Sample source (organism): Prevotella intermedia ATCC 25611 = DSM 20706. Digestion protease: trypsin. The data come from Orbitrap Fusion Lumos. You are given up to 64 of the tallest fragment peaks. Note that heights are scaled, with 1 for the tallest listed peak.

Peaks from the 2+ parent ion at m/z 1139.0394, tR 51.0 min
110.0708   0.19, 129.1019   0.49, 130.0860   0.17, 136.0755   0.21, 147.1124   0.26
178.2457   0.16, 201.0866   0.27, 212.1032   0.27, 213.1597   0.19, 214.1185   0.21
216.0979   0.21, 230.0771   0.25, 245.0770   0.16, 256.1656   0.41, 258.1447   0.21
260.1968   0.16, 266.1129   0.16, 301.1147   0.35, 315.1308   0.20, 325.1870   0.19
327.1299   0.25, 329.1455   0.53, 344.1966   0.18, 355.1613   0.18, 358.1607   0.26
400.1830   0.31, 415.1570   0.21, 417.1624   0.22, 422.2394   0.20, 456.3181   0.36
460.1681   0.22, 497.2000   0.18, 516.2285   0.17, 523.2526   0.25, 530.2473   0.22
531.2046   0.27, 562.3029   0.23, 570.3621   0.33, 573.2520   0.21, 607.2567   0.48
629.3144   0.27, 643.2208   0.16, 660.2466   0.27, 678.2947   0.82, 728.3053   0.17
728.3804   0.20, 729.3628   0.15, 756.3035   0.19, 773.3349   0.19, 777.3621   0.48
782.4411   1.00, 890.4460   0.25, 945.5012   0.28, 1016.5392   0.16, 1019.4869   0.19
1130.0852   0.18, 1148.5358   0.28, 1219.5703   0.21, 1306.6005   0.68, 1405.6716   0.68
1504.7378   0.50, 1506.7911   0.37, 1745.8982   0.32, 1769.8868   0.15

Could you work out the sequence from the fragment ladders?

A neutral mass of 2276.064 Da follows from the precursor at m/z 1139.0394 with charge 2+.

y ladder, starting at 19.018 for water plus a proton, read from the C-terminus:
y1 147.1124: +128.0946 = K
y(n) 607.2567: +460.1443 = a stretch that the mass alone does not identify
y(n) 678.2947: +71.0380 = A
y(n) 777.3621: +99.0674 = V
y(n) 890.4460: +113.0839 = L/I
y(n) 1019.4869: +129.0409 = E
y(n) 1148.5358: +129.0489 = E
y(n) 1219.5703: +71.0345 = A
y(n) 1306.6005: +87.0302 = S
y(n) 1405.6716: +99.0711 = V
y(n) 1504.7378: +99.0662 = V
What is left from the last y ion to MH+: 772.33 = a stretch that the mass alone does not identify

In the b series, reading runs from the N-terminus and begins at a proton (1.007):
b2 201.0866: +200.0793 = a gap, perhaps A + E
b3 315.1308: +114.0442 = N
b5 531.2046: +216.0738 = a gap, perhaps D + T, or E + S
b6 660.2466: +129.0420 = E
b7 773.3349: +113.0883 = L/I

These steps get as far as [200.0793]N[216.0738]ELVVSAEELVA[460.1443]K, leaving the gaps open. Read L as L or I.

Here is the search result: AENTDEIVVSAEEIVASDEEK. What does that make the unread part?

200.0793 = AE (calculated 200.080)
216.0738 = TD (calculated 216.075)
460.1443 = SDEE (calculated 460.144)
Peptide mass: 2276.054 Da (calculated).

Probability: 0.99
Marked peaks: 678.2947 y6 | 1405.6716 y13 | 1306.6005 y12 | 1504.7378 y14 | 129.1019 y1-18 | 607.2567 y5 | 777.3621 y7 | 1148.5358 y10 | 660.2466 b6 | 201.0866 b2 | 531.2046 b5 | 147.1124 y1 | 358.1607 int. DEI | 890.4460 y8 | 460.1681 int. ENTD | 417.1624 int. SAEE | 1219.5703 y11 | 258.1447 y2-18 | 315.1308 b3 | 756.3035 b7-17 | 1019.4869 y9 | 773.3349 b7 | 130.0860 y1-17 | 643.2208 b6-17